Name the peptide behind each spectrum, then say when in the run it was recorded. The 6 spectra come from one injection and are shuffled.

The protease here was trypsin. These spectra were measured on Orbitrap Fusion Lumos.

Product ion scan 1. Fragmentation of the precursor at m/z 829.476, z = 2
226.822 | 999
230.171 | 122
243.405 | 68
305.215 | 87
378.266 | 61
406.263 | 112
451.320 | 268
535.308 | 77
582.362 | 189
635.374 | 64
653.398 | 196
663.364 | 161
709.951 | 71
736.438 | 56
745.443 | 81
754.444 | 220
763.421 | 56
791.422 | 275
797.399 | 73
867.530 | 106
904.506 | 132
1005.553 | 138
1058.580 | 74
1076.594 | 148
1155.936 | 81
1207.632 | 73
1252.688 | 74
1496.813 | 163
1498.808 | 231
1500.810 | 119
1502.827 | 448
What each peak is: 451.320 y1, 582.362 y2, 653.398 y3, 754.444 y4, 867.530 y5, 1252.688 y8, 406.263 b1, 535.308 b2, 663.364 b3, 791.422 b4, 904.506 b5, 1005.553 b6, 1076.594 b7, 1207.632 b8, 736.438 y4-H2O, 1058.580 b7-H2O, 378.266 a1, 635.374 a3, 305.215 cleaved tag
Interpretation: [TMTpro]-TEQQLTAMK[TMTpro]
Confidence: 99%
Close rivals: none found
RT: 55.0 min

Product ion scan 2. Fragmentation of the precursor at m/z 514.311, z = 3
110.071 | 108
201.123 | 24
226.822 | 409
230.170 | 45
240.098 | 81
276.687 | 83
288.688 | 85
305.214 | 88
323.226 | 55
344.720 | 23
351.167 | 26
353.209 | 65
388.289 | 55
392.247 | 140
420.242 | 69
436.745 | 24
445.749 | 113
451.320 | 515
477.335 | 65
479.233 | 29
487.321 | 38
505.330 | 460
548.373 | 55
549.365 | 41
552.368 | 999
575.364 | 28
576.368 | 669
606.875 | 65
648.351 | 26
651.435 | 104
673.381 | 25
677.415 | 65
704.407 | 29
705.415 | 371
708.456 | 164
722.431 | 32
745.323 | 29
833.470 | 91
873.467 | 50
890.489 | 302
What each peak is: 451.320 y1, 552.368 y2, 276.687 y2++, 651.435 y3, 708.456 y4, 392.247 b1, 505.330 b2, 576.368 b3, 705.415 b4, 833.470 b5, 890.489 b6, 487.321 b2-H2O, 873.467 b6-NH3, 477.335 a2, 548.373 a3, 677.415 a4, 201.123 internal VT, 305.214 cleaved tag
Interpretation: [TMTpro]-SLAEQGVTK[TMTpro]
Confidence: 99%
Close rivals: none found
RT: 49.4 min

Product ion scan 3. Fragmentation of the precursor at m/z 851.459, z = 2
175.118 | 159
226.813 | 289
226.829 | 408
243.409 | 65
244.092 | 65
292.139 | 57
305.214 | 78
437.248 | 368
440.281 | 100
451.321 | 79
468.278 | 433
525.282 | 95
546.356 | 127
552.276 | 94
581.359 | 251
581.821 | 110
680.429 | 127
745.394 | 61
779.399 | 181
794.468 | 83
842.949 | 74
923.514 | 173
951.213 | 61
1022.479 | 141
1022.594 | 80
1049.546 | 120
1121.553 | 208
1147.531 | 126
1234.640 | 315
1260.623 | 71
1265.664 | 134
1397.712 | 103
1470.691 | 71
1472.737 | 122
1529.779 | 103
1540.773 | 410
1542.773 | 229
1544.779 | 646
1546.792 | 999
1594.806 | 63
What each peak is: 175.118 y1, 437.248 y3, 552.276 y4, 779.399 y6, 1022.479 y8, 1121.553 y9, 1234.640 y10, 468.278 b1, 581.359 b2, 680.429 b3, 794.468 b4, 923.514 b5, 1265.664 b8, 440.281 a1, 842.949 precursor-NH3++, 305.214 cleaved tag
Interpretation: [TMTpro]-YIVNEVQDVYR
Confidence: 99%
Close rivals: none found
RT: 70.9 min

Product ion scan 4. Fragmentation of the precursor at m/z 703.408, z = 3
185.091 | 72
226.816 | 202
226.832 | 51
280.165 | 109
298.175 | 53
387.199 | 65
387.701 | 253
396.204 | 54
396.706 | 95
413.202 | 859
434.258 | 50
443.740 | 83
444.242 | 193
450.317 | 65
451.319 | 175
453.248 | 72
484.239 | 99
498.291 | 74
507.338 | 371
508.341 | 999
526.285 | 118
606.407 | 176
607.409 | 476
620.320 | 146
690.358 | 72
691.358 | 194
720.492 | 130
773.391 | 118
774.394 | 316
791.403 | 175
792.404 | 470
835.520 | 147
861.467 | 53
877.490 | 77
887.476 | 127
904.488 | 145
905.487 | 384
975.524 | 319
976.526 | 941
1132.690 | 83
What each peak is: 451.319 y1, 508.341 y2, 607.409 y3, 720.492 y4, 835.520 y5, 1132.690 y8, 434.258 b1, 620.320 b3, 691.358 b4, 792.404 b5, 905.487 b6, 976.526 b7, 774.394 b5-H2O, 887.476 b6-H2O, 877.490 a6, 185.091 internal PS, 280.165 internal PSL-H2O, 298.175 internal PSL, 413.202 internal PSLD, 526.285 internal PSLDL
Interpretation: [TMTpro]-EGEATLAPSLDLVGK[TMTpro]
Confidence: 99%
Close rivals: none found
RT: 78.8 min

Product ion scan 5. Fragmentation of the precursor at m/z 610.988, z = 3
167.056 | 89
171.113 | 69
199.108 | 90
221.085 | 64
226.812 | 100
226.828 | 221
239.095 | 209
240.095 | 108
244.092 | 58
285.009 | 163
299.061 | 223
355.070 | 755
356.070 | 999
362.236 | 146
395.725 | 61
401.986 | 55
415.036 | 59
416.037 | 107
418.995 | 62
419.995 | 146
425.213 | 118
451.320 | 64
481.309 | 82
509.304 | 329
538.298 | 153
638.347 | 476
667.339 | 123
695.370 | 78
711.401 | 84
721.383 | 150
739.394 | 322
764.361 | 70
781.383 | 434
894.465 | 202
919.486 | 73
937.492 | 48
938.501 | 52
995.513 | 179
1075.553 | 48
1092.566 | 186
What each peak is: 425.213 y3, 538.298 y4, 667.339 y5, 781.383 y6, 894.465 y7, 995.513 y8, 1092.566 y9, 362.236 b1, 509.304 b2, 638.347 b3, 739.394 b4, 937.492 b6, 764.361 y6-NH3, 721.383 b4-H2O, 919.486 b6-H2O, 481.309 a2, 711.401 a4, 171.113 internal TP-CO, 199.108 internal TP, 244.092 internal NE, 938.501 b6 isotope
Interpretation: [TMTpro]-GFETPTINELSYR
Confidence: 99%
Close rivals: none found
RT: 71.7 min

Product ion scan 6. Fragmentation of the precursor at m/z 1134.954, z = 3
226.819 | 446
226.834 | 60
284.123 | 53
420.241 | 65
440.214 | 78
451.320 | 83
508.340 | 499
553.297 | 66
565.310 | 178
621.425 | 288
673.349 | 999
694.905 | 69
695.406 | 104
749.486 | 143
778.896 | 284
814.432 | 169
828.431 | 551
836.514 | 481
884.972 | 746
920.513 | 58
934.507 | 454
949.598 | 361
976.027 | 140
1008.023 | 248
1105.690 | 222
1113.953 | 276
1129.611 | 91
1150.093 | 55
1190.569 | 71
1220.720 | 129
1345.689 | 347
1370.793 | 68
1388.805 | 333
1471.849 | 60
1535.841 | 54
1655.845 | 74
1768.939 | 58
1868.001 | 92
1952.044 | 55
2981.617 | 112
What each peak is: 451.320 y1, 508.340 y2, 621.425 y3, 749.486 y4, 836.514 y5, 949.598 y6, 1105.690 y8, 1220.720 y9, 1388.805 y11, 694.905 y11++, 1535.841 y12, 420.241 b1, 1129.611 b7, 565.310 b7++, 1345.689 b9, 673.349 b9++, 778.896 b11++, 1655.845 b12, 828.431 b12++, 1768.939 b13, 884.972 b13++, 1868.001 b14, 934.507 b14++, 1008.023 b15++, 1370.793 y11-H2O, 1471.849 y12-CH4SO, 284.123 internal PAD, 440.214 internal PADGV, 553.297 internal PADGVI, 695.406 y11++ isotope
Interpretation: [TMTpro]-DEVRPIDTDPNVLVM[Oxidation]PADGVISQLGK[TMTpro]
Confidence: 99%
Close rivals: none found
RT: 83.0 min